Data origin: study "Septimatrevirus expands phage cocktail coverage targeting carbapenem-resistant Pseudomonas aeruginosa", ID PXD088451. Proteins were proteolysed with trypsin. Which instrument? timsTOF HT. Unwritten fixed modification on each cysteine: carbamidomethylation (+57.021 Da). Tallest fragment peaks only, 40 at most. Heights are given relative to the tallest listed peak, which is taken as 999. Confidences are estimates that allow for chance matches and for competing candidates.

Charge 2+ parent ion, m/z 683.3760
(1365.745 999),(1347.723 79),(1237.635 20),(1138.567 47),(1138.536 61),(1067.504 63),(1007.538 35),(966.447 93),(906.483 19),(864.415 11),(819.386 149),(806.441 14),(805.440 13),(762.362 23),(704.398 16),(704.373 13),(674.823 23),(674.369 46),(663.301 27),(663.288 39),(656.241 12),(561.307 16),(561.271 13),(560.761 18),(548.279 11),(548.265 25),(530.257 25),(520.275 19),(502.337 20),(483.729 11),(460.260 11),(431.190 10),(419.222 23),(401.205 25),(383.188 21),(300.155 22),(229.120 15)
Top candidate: KVMTTTSDLITR
Confidence: 90%
Mods: none | Monoisotopic mass: 1364.7334 Da | Error: +3.0 ppm | Matched intensity: 61% | Cleavages seen: 7 of 11 | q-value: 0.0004 | Measured neutral mass: 1364.737 Da
Explained peaks: 1365.745 parent+, 1138.567 y10+, 674.369 parent-H2O++, 1007.538 y9+, 502.337 y4+, 1237.635 y11+, 906.483 y8+, 704.398 y6+, 561.307 b5+, 561.271 y10-NH3++, 805.440 y7+, 460.260 b4+, 864.415 b8+